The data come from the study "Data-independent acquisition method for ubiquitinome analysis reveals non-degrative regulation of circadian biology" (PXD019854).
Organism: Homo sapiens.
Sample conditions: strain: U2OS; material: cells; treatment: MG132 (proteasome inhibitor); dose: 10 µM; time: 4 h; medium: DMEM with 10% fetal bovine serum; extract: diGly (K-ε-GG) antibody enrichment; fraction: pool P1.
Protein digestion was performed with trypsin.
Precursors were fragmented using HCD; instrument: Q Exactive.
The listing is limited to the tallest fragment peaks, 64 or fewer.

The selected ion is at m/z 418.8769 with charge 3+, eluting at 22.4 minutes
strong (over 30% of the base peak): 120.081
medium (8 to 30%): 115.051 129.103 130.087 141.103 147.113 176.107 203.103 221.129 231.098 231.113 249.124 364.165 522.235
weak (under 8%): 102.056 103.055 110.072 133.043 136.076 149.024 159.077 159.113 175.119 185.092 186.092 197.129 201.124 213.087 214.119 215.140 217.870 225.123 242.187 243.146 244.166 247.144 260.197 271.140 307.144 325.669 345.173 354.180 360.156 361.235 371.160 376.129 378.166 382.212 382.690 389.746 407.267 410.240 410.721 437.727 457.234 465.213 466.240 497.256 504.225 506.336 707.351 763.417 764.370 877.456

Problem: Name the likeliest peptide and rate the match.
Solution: FTELK(gg)GTGC(cam)K (99%)

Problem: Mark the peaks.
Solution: 147.113 [y1]; 307.144 [y2]; 364.165 [y3]; 465.213 [y4]; 522.235 [y5]; 764.370 [y6]; 382.690 [y6^2]; 877.456 [y7]; 249.124 [b2]; 378.166 [b3]; 129.103 [y1-H2O]; 130.087 [y1-NH3]; 504.225 [y5-H2O]; 231.113 [b2-H2O]; 360.156 [b3-H2O]; 221.129 [a2]; 159.077 [internal GT]; 203.103 [internal TE-CO]; 213.087 [internal TE-H2O]; 231.098 [internal TE]; 376.129 [internal GTGC(cam)]; 102.056 [E immonium]; 120.081 [F immonium]; 133.043 [C(cam) immonium]